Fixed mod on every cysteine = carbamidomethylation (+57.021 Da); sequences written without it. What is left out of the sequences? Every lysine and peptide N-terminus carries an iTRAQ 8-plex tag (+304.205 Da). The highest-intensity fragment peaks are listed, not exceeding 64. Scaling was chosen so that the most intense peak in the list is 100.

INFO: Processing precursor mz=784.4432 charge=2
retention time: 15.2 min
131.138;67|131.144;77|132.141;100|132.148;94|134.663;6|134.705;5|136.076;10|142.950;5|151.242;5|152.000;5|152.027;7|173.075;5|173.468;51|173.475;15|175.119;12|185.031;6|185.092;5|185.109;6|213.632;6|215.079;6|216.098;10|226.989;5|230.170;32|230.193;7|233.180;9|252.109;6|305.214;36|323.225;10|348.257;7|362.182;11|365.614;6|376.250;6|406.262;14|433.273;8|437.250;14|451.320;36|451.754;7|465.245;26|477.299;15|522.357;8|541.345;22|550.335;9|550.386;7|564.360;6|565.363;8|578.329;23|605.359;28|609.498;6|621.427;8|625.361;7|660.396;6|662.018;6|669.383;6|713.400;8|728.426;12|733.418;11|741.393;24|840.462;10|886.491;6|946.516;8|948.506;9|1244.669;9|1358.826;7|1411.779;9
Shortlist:
#1 CLYVYNK (99%)
Mods: only the fixed ones; Molecular formula: C58[13C]14H114N16[15N]2O18S; Protein: Ribosome-interacting GTPase 2 (RBG2, P53295); Position in protein: 245-251; Organism: Saccharomyces cerevisiae
Labelled peaks:
131.138;67 <unknown>|131.144;77 <unknown>|132.141;100 <unknown>|132.148;94 <unknown>|134.663;6 <unknown>|134.705;5 <unknown>|136.076;10 <imm(Y)>|142.950;5 <unknown>|151.242;5 <unknown>|152.000;5 <unknown>|152.027;7 <unknown>|173.075;5 <unknown>|173.468;51 <unknown>|173.475;15 <unknown>|175.119;12 <unknown>|185.031;6 <unknown>|185.092;5 <unknown>|185.109;6 <unknown>|213.632;6 <unknown>|215.079;6 <unknown>|216.098;10 <unknown>|226.989;5 <unknown>|230.170;32 <unknown>|230.193;7 <unknown>|233.180;9 <unknown>|252.109;6 <unknown>|305.214;36 <whole tag>|323.225;10 <unknown>|348.257;7 <unknown>|362.182;11 <unknown>|365.614;6 <unknown>|376.250;6 <unknown>|406.262;14 <unknown>|433.273;8 <unknown>|437.250;14 <a1>|451.320;36 <y1>|451.754;7 <unknown>|465.245;26 <b1>|477.299;15 <unknown>|522.357;8 <unknown>|541.345;22 <unknown>|550.335;9 <a2>|550.386;7 <unknown>|564.360;6 <unknown>|565.363;8 <y2>|578.329;23 <b2>|605.359;28 <unknown>|609.498;6 <unknown>|621.427;8 <unknown>|625.361;7 <unknown>|660.396;6 <unknown>|662.018;6 <unknown>|669.383;6 <unknown>|713.400;8 <a3>|728.426;12 <y3>|733.418;11 <unknown>|741.393;24 <b3>|840.462;10 <b4>|886.491;6 <unknown>|946.516;8 <unknown>|948.506;9 <unknown>|1244.669;9 <unknown>|1358.826;7 <unknown>|1411.779;9 <unknown>

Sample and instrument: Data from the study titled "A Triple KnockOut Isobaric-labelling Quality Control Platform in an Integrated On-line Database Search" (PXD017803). Species: Saccharomyces cerevisiae. The study presents a quality control platform for isobaric-tag (TMTpro) quantification built on a Triple Knock-Out yeast digest standard, in which knockout channels reveal ratio compression from ion interference. Labelled standard digests are acquired with different acquisition methods to compare interference and instrument performance. Proteins were proteolysed with trypsin. Tandem mass spectra were obtained by HCD.